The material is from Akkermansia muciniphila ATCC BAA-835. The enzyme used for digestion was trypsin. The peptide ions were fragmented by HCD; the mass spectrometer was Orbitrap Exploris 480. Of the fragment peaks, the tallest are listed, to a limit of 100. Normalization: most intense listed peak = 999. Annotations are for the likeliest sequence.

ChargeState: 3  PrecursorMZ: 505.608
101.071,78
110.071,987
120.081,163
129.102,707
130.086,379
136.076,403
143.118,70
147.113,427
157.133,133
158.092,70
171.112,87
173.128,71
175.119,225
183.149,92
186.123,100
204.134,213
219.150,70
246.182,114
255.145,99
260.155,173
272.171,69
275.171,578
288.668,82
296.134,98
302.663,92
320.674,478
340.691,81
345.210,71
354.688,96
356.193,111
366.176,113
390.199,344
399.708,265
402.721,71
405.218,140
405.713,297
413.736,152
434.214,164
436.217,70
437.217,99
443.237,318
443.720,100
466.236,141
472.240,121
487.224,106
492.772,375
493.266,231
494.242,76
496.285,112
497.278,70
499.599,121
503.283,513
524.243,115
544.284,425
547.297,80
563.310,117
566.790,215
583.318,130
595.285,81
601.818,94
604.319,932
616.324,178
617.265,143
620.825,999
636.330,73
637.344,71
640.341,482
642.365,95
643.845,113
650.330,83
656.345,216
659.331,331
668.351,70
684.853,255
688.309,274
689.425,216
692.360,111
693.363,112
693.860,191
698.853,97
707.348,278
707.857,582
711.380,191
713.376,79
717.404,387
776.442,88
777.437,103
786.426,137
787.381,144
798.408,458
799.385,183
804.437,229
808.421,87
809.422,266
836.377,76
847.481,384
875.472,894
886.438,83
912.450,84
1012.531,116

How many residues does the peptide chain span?
14 residues.

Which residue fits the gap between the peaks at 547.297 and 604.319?
Spacing 57.022 -> glycine (G), residue mass 57.021.

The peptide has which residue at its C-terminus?
K, lysine.

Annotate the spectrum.
Imm-H: 110.071
y1-H2O: 129.102
y1-NH3: 130.086
Imm-Y: 136.076
internal-IG-CO: 143.118
y1: 147.113
internal-IG: 171.112
y2-H2O: 186.123
y2: 204.134
y3: 275.171
internal-SAH: 296.134
b5++: 302.663
y6++: 320.674
y7++: 356.193
internal-HID: 366.176
y4: 390.199
y8++: 399.708
b7++: 402.721
b3: 434.214
internal-AHID: 437.217
precursor-H2O+++: 499.599
y5: 503.283
b4: 547.297
b10++: 563.310
b5: 604.319
b11++: 620.825
y6: 640.341
b12++: 656.345
b13++: 684.853
y7-H2O: 693.363
y7: 711.380
b6: 717.404
a7: 776.442
b7-H2O: 786.426
y8: 798.408
b7: 804.437
a8: 847.481
b8: 875.472
b9: 1012.531

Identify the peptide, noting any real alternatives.
YRNIGISAHIDAGK
How sure: confident
Likely also present: TPDRLPEYTGNPR (3+, m/z 505.92): y1 175.119, y2 272.171, y4 443.237, y5 544.284, b5 583.318, y6 707.348